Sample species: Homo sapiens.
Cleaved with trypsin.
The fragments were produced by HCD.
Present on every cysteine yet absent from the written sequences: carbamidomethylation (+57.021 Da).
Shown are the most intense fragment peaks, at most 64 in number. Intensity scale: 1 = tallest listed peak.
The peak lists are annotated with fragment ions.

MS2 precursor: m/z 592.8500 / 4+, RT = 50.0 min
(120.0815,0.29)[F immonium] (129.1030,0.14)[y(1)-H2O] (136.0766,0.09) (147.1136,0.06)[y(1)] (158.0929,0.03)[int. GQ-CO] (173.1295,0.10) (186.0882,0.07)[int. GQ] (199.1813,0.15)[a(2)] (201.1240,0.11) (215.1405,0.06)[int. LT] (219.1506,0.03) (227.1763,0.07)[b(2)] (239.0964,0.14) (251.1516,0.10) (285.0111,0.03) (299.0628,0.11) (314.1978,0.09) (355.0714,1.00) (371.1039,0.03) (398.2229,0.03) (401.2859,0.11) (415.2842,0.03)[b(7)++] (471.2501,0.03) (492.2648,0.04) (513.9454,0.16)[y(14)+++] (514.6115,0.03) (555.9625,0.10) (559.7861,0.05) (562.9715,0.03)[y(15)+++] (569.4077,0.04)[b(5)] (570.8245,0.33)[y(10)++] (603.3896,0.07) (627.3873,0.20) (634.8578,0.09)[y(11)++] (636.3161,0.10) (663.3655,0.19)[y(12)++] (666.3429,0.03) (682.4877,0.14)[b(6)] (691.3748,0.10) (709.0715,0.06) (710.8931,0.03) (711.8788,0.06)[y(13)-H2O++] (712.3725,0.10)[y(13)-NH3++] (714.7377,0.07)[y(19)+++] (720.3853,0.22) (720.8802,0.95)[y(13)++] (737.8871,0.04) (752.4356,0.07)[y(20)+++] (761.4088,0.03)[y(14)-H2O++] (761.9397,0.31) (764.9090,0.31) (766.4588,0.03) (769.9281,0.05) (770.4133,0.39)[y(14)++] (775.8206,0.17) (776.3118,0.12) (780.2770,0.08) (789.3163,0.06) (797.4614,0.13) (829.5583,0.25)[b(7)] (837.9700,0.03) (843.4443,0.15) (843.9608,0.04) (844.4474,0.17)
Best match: ILKLTLFVN(+0.98)GQPRPLESSQVK
How sure: 98%
Modifications: deamidation on N9
Bond coverage: 10 of 20
Protein: Protein TFG (TFG, Q92734)
Position in protein: 83-103
Observed mass: 2367.371 Da
Order not fixed by the main ion series: K3-T5, P12-V20